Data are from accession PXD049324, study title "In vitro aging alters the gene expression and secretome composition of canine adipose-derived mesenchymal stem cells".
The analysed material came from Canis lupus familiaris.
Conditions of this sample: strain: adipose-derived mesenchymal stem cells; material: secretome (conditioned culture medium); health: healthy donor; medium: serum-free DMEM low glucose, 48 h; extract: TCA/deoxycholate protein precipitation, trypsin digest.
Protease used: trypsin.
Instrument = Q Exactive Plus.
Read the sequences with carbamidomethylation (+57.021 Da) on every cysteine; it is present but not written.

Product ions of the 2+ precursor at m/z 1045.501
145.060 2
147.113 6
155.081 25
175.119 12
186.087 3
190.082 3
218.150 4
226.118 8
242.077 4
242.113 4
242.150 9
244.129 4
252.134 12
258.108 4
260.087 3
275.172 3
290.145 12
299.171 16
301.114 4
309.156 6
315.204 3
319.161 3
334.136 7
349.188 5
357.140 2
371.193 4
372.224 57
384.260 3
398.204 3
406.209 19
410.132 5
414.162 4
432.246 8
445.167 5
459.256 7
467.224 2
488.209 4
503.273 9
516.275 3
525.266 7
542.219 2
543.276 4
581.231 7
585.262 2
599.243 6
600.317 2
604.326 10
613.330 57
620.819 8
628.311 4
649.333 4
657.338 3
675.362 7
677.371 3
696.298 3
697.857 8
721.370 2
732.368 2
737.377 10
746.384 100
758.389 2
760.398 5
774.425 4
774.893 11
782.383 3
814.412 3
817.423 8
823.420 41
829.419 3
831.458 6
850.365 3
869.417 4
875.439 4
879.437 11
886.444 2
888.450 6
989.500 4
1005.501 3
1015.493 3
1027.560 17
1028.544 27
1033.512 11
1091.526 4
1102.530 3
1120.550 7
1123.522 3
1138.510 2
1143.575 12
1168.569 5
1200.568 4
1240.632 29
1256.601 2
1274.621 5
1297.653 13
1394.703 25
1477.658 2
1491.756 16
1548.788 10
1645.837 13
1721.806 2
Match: GSDGQPGPPGPPGTAGFPGSPGAK [secure, 99%]
Modified residues: none | Formula: C91H136N26O31 | Taxon: Canis lupus | Order not fixed by the main ion series: G1-S2, G4-Q5, P12-G13
Fragment ions: [(746.384, "y17^2"), (372.224, "y4"), (613.330, "y7"), (823.420, "y19^2"), (1240.632, "y14"), (155.081, "int(PG)"), (1394.703, "y16"), (406.209, "int(PGPPG)"), (1491.756, "y17"), (1297.653, "y15"), (1645.837, "y19"), (252.134, "int(PGP)"), (1143.575, "y13"), (774.893, "y18^2"), (737.377, "y17-18^2"), (1548.788, "y18"), (620.819, "y14^2"), (226.118, "int(QP)"), (697.857, "y16^2"), (817.423, "y9"), (581.231, "b7-18"), (459.256, "y5"), (309.156, "int(GPPG)"), (599.243, "b7"), (147.113, "y1"), (888.450, "y10"), (349.188, "int(PGPP)"), (445.167, "b5"), (760.398, "y8"), (301.114, "int(DGQ)"), (218.150, "y2"), (242.113, "int(PGS)"), (649.333, "y15^2"), (989.500, "y11"), (242.077, "b3-18"), (814.412, "y19-18^2"), (186.087, "int(GQ)"), (696.298, "b8"), (260.087, "b3"), (275.172, "y3"), (850.365, "b10"), (516.275, "y6"), (145.060, "b2"), (542.219, "b6"), (1477.658, "b17"), (467.224, "int(PGSPGA)")]